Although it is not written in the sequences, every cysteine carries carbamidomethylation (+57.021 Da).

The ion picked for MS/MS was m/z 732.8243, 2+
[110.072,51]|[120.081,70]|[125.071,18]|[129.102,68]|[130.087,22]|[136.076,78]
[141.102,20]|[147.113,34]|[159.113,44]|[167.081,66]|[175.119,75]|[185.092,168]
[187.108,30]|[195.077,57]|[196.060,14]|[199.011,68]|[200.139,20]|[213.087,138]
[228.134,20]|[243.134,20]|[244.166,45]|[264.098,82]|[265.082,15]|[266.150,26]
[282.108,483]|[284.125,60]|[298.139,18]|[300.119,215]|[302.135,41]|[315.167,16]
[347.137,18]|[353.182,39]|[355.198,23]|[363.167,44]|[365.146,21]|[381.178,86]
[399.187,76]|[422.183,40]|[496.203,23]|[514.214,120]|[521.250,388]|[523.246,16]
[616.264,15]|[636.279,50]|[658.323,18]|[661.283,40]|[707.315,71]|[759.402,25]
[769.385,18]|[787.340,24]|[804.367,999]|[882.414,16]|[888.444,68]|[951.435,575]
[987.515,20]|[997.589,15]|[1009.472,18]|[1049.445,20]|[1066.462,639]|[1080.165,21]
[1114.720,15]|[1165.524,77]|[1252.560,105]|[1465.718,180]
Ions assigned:
175.119	y1
422.183	y3
521.250	y4
636.279	y5
707.315	y6
804.367	y7
951.435	y8
1066.462	y9
1165.524	y10
1252.560	y11
213.087	b2
300.119	b3
399.187	b4
514.214	b5
661.283	b6
787.340	y7-17
1049.445	y9-17
195.077	b2-18
282.108	b3-18
381.178	b4-18
496.203	b5-18
185.092	a2
159.113	int(SV-28)
187.108	int(SV)
284.125	int(PAD)
302.135	int(SVD)
347.137	int(VCS)
120.081	imm(F)
Candidate: DPSVDFPADVCSR (confident, 99%)
PTMs: only the fixed ones
Formula: C61H93N17O23S
Precursor error: -0.7 ppm
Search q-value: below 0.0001
Order not fixed by the main ion series: D1-P2, C11-S12
Further peaks fit a co-eluting peptide: YSNLVEAPEAFPK (2+, m/z 732.87): y1 147.113, y2 244.166, b3 365.146, y7 759.402, y8 888.444, y9 987.515

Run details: Organism of origin: Schistosoma mansoni. The protein sample was treated with trypsin for digestion.